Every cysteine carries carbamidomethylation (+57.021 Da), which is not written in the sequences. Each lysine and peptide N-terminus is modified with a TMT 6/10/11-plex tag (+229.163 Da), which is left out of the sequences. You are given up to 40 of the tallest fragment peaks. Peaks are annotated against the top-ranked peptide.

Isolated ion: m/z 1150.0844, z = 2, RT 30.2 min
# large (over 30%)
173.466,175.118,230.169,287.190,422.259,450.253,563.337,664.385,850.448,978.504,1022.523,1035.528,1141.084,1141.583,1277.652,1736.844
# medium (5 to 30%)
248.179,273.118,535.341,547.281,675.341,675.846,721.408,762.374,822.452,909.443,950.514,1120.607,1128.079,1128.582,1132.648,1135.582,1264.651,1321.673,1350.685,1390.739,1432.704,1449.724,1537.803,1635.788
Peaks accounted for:
175.118,y1
230.169,tag ion
273.118,y2-NH3
287.190,b1
422.259,a2
450.253,b2
535.341,a3
547.281,y5
563.337,b3
664.385,b4
675.341,y6
721.408,b5
762.374,y7
822.452,a6
850.448,b6
909.443,y8
950.514,a7
978.504,b7
1022.523,y9
1035.528,b8
1141.084,prec-H2O(2+)
1141.583,prec-NH3(2+)
1264.651,y11
1277.652,b10
1321.673,y12
1390.739,b11
1432.704,y13-NH3
1449.724,y13
1537.803,b12
1635.788,y15
1736.844,y16
Peptide: GYITGEQGIEIFSQSGLDR
Match probability: 99%
Modifications: only the fixed ones; Elemental formula: C98[13C]4H160N25[15N]O34; Error: -6.6 ppm; Intensity explained: 86%; Bond coverage: 14 of 18; Protein's organism: Chaetomium thermophilum; Neutral mass: 2298.154 Da; Order taken from the database: I9-E10, S15-D18

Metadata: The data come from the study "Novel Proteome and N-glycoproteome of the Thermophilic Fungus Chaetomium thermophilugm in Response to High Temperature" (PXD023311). The sample material stems from Thermochaetoides thermophila. Sample details: strain: CGMCC 3.17990; material: mycelium; medium: CCM medium; time: 3 days growth; temperature: 30, 50 and 55 °C mixed in one TMT set; fraction: 18. Peptides were generated by digestion with trypsin. Instrument = Q Exactive Plus; fragmentation = HCD.